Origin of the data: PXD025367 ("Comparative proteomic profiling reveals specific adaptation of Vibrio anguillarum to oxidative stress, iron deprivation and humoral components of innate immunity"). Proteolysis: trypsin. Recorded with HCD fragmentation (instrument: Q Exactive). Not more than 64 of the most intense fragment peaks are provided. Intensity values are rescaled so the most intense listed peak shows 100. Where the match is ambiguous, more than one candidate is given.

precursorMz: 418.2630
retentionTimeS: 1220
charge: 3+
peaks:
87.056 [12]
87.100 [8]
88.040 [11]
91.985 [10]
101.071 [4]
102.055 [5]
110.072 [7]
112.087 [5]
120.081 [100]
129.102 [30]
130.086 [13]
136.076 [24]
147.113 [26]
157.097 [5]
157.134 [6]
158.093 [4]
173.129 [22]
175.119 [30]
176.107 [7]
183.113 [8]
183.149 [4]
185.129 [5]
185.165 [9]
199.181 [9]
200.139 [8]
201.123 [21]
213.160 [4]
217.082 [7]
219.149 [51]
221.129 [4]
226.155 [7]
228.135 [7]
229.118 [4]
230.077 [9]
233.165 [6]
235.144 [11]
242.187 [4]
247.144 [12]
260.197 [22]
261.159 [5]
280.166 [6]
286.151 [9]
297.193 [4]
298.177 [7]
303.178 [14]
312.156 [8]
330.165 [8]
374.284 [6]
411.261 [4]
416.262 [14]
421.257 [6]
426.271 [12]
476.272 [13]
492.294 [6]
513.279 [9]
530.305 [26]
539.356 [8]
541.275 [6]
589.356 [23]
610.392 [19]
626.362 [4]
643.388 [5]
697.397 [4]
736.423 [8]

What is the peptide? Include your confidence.
KPSILALNIQR
Certainty: almost certain

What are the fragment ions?
N immonium at 87.056, Q immonium at 101.071, R-NH3 immonium at 112.087, b3++ at 157.097, y1-NH3 at 158.093, y1 at 175.119, b2 at 226.155, internal-PSI-H2O at 280.166, y2-NH3 at 286.151, internal-PSI at 298.177, y2 at 303.178, internal-PSIL at 411.261, y3 at 416.262, b4 at 426.271, y4-NH3 at 513.279, y4 at 530.305, b5 at 539.356, b6 at 610.392, y5-NH3 at 626.362, y5 at 643.388, y6-NH3 at 697.397

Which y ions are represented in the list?
y1, y2, y3, y4 and y5.